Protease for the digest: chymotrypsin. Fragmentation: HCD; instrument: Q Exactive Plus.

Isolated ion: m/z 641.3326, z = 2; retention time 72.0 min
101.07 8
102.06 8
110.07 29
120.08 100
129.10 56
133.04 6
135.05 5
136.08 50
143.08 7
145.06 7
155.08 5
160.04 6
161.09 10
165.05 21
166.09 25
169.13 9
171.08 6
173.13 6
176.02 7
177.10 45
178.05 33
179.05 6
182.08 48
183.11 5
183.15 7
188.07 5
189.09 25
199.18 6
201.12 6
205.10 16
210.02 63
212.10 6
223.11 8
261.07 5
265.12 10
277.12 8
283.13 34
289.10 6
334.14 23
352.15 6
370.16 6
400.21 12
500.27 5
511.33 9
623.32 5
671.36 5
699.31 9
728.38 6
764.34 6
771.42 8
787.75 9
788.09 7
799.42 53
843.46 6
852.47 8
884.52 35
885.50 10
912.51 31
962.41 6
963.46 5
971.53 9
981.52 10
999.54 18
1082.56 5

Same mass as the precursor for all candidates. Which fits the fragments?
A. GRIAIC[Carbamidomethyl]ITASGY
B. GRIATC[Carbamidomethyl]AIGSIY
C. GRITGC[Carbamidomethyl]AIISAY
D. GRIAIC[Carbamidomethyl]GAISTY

Result: D, GRIAIC[Carbamidomethyl]GAISTY.

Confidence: confident, 99%
Peak assignments: y(1)+ (182.08); y(2)+ (283.13); y(3)+ (370.16); b(5)+ (511.33); b(6)+ (671.36); b(7)+ (728.38); b(8)+ (799.42); b(8)++ (400.21); b(9)+ (912.51); b(10)+ (999.54); b(10)++ (500.27); y(2)-H2O+ (265.12); y(3)-H2O+ (352.15); a(9)+ (884.52); int C[Carbamidomethyl]GA (289.10); imm(C(cam)) (133.04); imm(Y) (136.08)